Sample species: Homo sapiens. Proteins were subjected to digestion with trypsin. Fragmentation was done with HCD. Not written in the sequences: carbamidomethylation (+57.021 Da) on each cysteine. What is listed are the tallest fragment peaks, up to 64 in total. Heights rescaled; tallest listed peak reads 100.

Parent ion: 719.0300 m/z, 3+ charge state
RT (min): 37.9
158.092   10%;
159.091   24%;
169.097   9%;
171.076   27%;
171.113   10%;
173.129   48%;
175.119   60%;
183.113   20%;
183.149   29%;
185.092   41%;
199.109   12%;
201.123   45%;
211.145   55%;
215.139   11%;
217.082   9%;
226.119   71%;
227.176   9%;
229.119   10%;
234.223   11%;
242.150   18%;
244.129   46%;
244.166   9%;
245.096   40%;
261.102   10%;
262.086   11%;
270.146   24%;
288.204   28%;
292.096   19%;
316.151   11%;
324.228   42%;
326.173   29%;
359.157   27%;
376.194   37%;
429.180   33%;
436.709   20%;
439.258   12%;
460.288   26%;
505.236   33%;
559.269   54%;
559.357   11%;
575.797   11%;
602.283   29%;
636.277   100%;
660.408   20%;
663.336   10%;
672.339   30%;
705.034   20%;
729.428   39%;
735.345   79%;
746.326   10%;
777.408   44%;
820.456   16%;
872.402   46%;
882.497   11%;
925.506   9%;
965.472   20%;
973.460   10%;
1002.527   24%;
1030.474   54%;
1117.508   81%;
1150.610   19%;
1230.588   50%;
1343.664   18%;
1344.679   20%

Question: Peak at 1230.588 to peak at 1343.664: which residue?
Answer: The two peaks differ by 113.076; this matches leucine or isoleucine (L/I), residue mass 113.084.

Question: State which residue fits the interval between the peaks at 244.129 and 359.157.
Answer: The separation is 115.028, consistent with aspartate (D) at residue mass 115.027.

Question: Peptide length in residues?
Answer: 20 residues in total.

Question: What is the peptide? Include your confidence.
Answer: [Carbamyl]-SLDKDPLLLSGTHVMEGSGR
ID confidence: 99%

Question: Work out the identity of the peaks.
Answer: y(1) (175.119), y(4) (376.194), y(5) (505.236), y(6) (636.277), y(7) (735.345), y(8) (872.402), y(8) 2+ (436.709), y(9) (973.460), y(10) (1030.474), y(11) (1117.508), y(12) (1230.588), y(13) (1343.664), y(13) 2+ (672.339), y(15) 2+ (777.408), b(2) (244.129), b(3) (359.157), b(5) (602.283), b(8) (925.506), y(1)-NH3 (158.092), y(13)-H2O 2+ (663.336), b(2)-H2O (226.119), int LS-CO (173.129), int LS-H2O (183.113), int PL-CO (183.149), int LS (201.123), int PL (211.145), int LL (227.176), int LD (229.119), int PLL (324.228), int DPL (326.173), int DPLL (439.258)

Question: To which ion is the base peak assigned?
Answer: m/z 636.277 is identified as y(6), representing the last 6 residues (MEGSGR), charge 1+.

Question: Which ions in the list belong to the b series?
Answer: b2, b3, b5 and b8.

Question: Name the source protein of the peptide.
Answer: Plasma membrane calcium-transporting ATPase 1 (ATP2B1, P20020), residues 253 to 272.

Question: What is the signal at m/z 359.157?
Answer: m/z 359.157, ion b(3), the first 3 residues (SLD), charge 1+.